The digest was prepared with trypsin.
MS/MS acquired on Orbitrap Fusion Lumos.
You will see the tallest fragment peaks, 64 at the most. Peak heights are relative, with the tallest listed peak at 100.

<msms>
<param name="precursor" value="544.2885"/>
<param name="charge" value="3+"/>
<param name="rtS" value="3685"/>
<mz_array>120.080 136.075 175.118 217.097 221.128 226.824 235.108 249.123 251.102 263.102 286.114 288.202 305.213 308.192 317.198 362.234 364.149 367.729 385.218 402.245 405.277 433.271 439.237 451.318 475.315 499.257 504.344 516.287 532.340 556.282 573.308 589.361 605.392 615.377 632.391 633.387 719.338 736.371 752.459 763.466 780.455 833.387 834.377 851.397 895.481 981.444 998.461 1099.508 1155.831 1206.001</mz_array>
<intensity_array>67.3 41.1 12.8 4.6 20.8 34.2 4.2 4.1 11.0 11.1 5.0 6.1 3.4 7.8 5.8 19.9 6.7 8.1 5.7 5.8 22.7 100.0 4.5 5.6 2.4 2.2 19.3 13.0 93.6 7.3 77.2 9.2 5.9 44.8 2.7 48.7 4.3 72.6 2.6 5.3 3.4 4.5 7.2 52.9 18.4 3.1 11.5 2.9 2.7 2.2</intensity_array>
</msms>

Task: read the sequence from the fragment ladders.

Neutral mass 1629.844 Da (precursor m/z 544.2885, 3+).

From a start of water plus a proton (19.018), the y ions read from the C-terminal end:
y1 175.118: +156.100 = R
y2 288.202: +113.084 = L/I
y3 402.245: +114.043 = N
y4 516.287: +114.042 = N
y5 573.308: +57.021 = G
y6 736.371: +163.063 = Y
y7 851.397: +115.026 = D
y8 998.461: +147.064 = F
y9 1099.508: +101.047 = T
From the final y ion to the whole peptide (MH+): 531.34 = a gap that could be A + R, or L/I + N, or Q + V, after taking off the terminal +304.21

Series: b; read from: N-terminus; start: a proton (1.007):
b1 362.234: +361.227 = G with the terminal +304.21
b2 433.271: +71.037 = A
b3 532.340: +99.069 = V
b4 633.387: +101.047 = T
b5 780.455: +147.068 = F
b6 895.481: +115.026 = D

The matching peptide is [TMTpro]-GAVTFDYGNNLR; 1629.844 Da is its calculated mass. The ladders do not distinguish L from I.

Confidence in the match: 0.99
Fragment annotation: 120.080 is Imm-F, 136.075 is Imm-Y, 175.118 is y1, 221.128 is internal TF-CO, 235.108 is internal FD-CO, 249.123 is internal TF, 263.102 is internal FD, 286.114 is internal GNN, 288.202 is y2, 305.213 is cleaved tag, 362.234 is b1, 364.149 is internal TFD, 385.218 is y3-NH3, 402.245 is y3, 405.277 is a2, 433.271 is b2, 499.257 is y4-NH3, 504.344 is a3, 516.287 is y4, 532.340 is b3, 556.282 is y5-NH3, 573.308 is y5, 605.392 is a4, 615.377 is b4-H2O, 633.387 is b4, 719.338 is y6-NH3, 736.371 is y6, 752.459 is a5, 780.455 is b5, 833.387 is y7-H2O, 834.377 is y7-NH3, 851.397 is y7, 895.481 is b6, 981.444 is y8-NH3, 998.461 is y8, 1099.508 is y9